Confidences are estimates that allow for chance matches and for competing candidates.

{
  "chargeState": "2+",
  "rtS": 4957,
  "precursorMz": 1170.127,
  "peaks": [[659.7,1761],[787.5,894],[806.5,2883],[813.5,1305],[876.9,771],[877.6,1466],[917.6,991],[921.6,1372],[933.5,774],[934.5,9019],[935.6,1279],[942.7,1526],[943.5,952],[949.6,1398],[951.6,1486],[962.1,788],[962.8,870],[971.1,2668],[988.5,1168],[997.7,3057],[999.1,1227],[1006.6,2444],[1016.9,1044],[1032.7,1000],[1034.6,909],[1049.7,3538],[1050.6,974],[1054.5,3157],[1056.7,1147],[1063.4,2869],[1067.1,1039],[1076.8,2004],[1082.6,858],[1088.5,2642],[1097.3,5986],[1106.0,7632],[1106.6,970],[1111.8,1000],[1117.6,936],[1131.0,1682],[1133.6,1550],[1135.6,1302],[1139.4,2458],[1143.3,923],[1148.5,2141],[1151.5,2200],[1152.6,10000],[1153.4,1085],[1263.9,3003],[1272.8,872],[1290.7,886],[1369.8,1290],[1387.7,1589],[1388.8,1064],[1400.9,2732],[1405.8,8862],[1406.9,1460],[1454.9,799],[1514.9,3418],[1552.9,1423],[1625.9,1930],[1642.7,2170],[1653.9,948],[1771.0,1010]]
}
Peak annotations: y5 (659.7), y6 (787.5), y7 (934.5), y8 (1049.7), y10 (1263.9), y11 (1400.9), y12 (1514.9), y13 (1642.7), y14 (1771.0), y15 2+ (942.7), y16 2+ (971.1), y17 2+ (1006.6), y18 2+ (1063.4), b10 (1076.8), b12 (1290.7), b13 (1405.8), b14 (1552.9), b19 2+ (1097.3), y7-NH3 (917.6), y8-NH3 (1032.7), y13-NH3 (1625.9), y14-H2O 2+ (876.9), y15-H2O 2+ (933.5), y16-H2O 2+ (962.1), y17-H2O 2+ (997.7), b9-H2O (921.6), b12-H2O (1272.8), b13-H2O (1387.7), y7 M+1 (935.6), y8 M+1 (1050.6), b13 M+1 (1406.9)
Putative IDs:
1. TLLAGLQQNHTLDFQEQVRK (prob. 0.99)
Elemental formula: C102H167N31O32
Calculated mass: 2338.2393 Da
Bond coverage: 14 of 19
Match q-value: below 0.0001
Protein's organism: Staphylococcus aureus
Neutral mass: 2338.239 Da
Stretches of unproven order: T1-L2, T11-L12, E16-R19

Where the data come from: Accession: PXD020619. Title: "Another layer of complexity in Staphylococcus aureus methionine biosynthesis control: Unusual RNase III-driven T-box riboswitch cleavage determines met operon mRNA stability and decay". The sample was obtained from Staphylococcus aureus subsp. aureus str. Newman. Cleaved with trypsin. Fragmented by CID. Low-resolution MS/MS; allow 0.5 m/z on fragment masses.